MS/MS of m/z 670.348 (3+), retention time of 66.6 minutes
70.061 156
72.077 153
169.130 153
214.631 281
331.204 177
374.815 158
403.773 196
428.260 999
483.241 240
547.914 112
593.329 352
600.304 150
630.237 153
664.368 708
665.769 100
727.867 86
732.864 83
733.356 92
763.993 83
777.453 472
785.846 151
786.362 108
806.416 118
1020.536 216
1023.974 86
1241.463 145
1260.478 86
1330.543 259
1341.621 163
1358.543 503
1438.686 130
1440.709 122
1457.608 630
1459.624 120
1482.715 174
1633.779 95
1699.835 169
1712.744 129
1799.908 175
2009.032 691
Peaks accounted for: none
Top hit: none found
Neutral mass: 2008.022 Da

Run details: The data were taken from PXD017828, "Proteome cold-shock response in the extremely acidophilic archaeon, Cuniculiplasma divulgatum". Sample from Cuniculiplasma divulgatum. Recorded for this sample: strain: S5 (JCM 30642T); material: cells; medium: modified DSMZ medium 88. enzyme=trypsin.